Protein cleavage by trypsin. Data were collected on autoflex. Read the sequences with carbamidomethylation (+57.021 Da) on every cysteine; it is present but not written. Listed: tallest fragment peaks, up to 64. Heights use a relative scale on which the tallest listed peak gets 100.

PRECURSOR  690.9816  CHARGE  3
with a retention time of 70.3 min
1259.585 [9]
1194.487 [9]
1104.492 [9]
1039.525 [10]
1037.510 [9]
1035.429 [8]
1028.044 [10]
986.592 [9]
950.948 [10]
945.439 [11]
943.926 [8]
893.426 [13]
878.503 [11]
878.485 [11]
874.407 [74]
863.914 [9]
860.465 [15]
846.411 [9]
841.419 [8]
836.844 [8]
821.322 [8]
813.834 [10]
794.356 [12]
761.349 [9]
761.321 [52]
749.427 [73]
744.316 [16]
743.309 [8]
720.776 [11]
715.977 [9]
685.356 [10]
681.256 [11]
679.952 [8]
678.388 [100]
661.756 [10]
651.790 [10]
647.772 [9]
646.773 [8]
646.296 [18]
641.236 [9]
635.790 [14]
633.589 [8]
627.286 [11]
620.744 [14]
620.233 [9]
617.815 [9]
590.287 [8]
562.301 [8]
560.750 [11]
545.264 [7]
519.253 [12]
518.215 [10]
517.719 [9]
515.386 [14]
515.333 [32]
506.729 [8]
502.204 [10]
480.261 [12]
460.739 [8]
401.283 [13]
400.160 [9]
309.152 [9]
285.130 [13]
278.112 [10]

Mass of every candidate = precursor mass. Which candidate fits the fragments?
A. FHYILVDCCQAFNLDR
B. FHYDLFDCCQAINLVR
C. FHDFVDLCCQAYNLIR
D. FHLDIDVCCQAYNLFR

FHDFVDLCCQAYNLIR, choice C. Count the b and y ions that match: 1 for A, 1 for B, 14 for C and 1 for D.

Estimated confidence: very strong
What each peak is:
- y5, 678.388
- b7, 874.407
- y6, 749.427
- b6, 761.321
- y4, 515.333
- b5, 646.296
- y7-NH3, 860.465
- b2, 285.130
- y3, 401.283
- y8++, 519.253
- b10++, 661.756
- YN internal, 278.112
- a7, 846.411
- b3, 400.160
- b9, 1194.487
- b8++, 517.719
- y8, 1037.510
- b6-H2O, 743.309